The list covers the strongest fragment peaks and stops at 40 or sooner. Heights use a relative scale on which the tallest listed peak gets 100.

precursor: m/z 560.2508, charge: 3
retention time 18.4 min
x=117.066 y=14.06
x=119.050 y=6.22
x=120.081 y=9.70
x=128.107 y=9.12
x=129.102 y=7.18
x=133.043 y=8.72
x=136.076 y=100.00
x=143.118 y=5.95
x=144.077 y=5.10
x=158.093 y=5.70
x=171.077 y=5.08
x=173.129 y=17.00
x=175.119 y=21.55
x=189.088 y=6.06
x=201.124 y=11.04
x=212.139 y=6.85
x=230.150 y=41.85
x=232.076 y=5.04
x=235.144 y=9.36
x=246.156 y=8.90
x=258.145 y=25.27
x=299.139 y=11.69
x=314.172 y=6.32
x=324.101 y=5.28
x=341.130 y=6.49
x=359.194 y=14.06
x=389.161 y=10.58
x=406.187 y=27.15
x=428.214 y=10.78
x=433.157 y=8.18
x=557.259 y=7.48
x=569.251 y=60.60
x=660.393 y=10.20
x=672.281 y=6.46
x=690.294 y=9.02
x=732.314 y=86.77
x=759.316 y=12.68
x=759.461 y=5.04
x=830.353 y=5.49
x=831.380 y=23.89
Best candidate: [+57.0215]-SLTSEDSAVYYC[+57.0215]AR
Estimated probability: 70%
Other contenders: none close
Measured neutral mass: 1677.731 Da
Peaks accounted for:
mz,ion
136.076,immonium Y
732.314,y5
569.251,y4
230.150,a2
406.187,y3
258.145,b2
831.380,y6
175.119,y1
117.066,a1
359.194,b3
759.316,b7-H2O
428.214,b4-H2O
389.161,y3-NH3
690.294,b6
246.156,y2
133.043,immonium C(cam)
433.157,internal-TSED
557.259,b5-H2O
672.281,b6-H2O
189.088,internal-TS
158.093,y1-NH3
830.353,b8-H2O
324.101,internal-YC[+57.0215]
171.077,internal-TS-H2O
232.076,internal-C[+57.0215]A

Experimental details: Digestion: trypsin. Acquisition: HCD on Q Exactive HF.